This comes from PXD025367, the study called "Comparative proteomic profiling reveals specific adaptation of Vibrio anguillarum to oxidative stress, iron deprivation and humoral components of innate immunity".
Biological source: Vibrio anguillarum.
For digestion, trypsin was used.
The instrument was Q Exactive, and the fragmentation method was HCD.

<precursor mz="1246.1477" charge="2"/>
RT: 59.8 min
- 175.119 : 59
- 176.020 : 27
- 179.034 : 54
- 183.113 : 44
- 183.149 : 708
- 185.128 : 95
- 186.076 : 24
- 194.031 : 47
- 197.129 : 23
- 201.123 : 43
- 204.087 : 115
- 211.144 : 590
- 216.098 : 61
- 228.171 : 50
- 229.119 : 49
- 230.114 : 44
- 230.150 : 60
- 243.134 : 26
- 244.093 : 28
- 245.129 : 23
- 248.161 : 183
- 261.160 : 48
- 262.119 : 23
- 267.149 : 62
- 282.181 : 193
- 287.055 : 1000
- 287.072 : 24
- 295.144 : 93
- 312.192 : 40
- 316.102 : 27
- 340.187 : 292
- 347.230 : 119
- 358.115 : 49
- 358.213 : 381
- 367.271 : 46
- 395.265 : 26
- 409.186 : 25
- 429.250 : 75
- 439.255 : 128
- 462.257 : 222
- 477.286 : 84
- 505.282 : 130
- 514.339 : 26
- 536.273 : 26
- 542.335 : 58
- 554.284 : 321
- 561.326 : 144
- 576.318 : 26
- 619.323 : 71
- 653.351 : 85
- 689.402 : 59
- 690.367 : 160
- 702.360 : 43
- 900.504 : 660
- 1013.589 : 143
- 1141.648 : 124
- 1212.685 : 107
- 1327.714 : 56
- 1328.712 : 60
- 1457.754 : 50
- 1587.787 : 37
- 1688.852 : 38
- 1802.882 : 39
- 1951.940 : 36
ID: IAPIFFNTMEDAGALPIEVDVTK [0.99]
Mods: none
Error: +3.7 ppm
Intensity explained: 54%
Bonds covered: 17 of 22
Protein: Aconitate hydratase B (acnB, A0AAW4BFE4)
Position in protein: 278-300
Neutral mass: 2490.281 Da
Order not fixed by the main ion series: I1-A2, N7-T8, M9-E10, G13-A14, T22-K23
Identified fragments:
- 175.119 : 59 <?>
- 176.020 : 27 <?>
- 179.034 : 54 <?>
- 183.113 : 44 <?>
- 183.149 : 708 <?>
- 185.128 : 95 <b2>
- 186.076 : 24 <?>
- 194.031 : 47 <?>
- 197.129 : 23 <?>
- 201.123 : 43 <?>
- 204.087 : 115 <?>
- 211.144 : 590 <?>
- 216.098 : 61 <?>
- 228.171 : 50 <?>
- 229.119 : 49 <?>
- 230.114 : 44 <?>
- 230.150 : 60 <y2-18>
- 243.134 : 26 <?>
- 244.093 : 28 <int. DAG>
- 245.129 : 23 <?>
- 248.161 : 183 <y2>
- 261.160 : 48 <?>
- 262.119 : 23 <?>
- 267.149 : 62 <?>
- 282.181 : 193 <b3>
- 287.055 : 1000 <?>
- 287.072 : 24 <?>
- 295.144 : 93 <?>
- 312.192 : 40 <?>
- 316.102 : 27 <?>
- 340.187 : 292 <int. PIE>
- 347.230 : 119 <y3>
- 358.115 : 49 <?>
- 358.213 : 381 <int. PIF>
- 367.271 : 46 <a4>
- 395.265 : 26 <b4>
- 409.186 : 25 <int. FFN>
- 429.250 : 75 <int. APIF>
- 439.255 : 128 <int. PIEV>
- 462.257 : 222 <y4>
- 477.286 : 84 <?>
- 505.282 : 130 <int. PIFF>
- 514.339 : 26 <a5>
- 536.273 : 26 <?>
- 542.335 : 58 <b5>
- 554.284 : 321 <int. PIEVD>
- 561.326 : 144 <y5>
- 576.318 : 26 <?>
- 619.323 : 71 <int. PIFFN>
- 653.351 : 85 <int. PIEVDV>
- 689.402 : 59 <b6>
- 690.367 : 160 <y6>
- 702.360 : 43 <?>
- 900.504 : 660 <y8>
- 1013.589 : 143 <y9>
- 1141.648 : 124 <y11>
- 1212.685 : 107 <y12>
- 1327.714 : 56 <y13>
- 1328.712 : 60 <y13+i>
- 1457.754 : 50 <?>
- 1587.787 : 37 <y15>
- 1688.852 : 38 <b16>
- 1802.882 : 39 <y17>
- 1951.940 : 36 <?>